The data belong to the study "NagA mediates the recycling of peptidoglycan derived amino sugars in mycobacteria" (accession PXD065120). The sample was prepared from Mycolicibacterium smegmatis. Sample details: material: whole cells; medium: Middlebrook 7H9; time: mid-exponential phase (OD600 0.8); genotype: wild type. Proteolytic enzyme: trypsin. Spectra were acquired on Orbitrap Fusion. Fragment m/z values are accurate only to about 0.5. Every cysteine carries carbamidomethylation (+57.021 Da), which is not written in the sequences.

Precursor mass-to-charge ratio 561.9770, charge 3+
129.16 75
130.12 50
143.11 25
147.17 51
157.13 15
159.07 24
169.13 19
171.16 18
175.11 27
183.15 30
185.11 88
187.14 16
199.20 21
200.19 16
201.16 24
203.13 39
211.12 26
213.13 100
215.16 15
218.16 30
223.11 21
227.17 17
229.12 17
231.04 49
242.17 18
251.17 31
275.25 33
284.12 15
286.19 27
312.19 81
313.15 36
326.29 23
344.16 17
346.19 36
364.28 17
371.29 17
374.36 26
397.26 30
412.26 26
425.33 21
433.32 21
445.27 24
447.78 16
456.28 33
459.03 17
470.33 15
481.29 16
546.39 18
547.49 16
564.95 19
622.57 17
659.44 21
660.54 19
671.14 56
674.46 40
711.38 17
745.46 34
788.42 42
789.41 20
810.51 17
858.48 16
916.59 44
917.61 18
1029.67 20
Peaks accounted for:
m/z 129.16: y(1)-H2O
m/z 147.17: y(1)
m/z 201.16: y(2)-NH3
m/z 203.13: a(2)
m/z 213.13: b(2)-H2O
m/z 218.16: y(2)
m/z 231.04: b(2)
m/z 275.25: y(3)
m/z 344.16: b(3)
m/z 374.36: y(4)
m/z 445.27: y(5)
m/z 459.03: y(9)^2
m/z 564.95: y(11)^2
m/z 622.57: y(12)^2
m/z 659.44: y(7)
m/z 671.14: y(13)^2
m/z 788.42: y(8)
m/z 789.41: y(8) M+1
m/z 916.59: y(9)
m/z 917.61: y(9) M+1
m/z 1029.67: y(10)
First choice: DDLPDVLKETIAVGAK - secure
Formula: C74H126N18O26
Monoisotopic mass: 1682.9091 Da
Explained intensity: 40%
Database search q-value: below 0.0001
Protein: CoA binding domain protein (MSMEI_0231, I7FVU5)
Precursor neutral mass: 1682.909 Da
Order taken from the database: T10-I11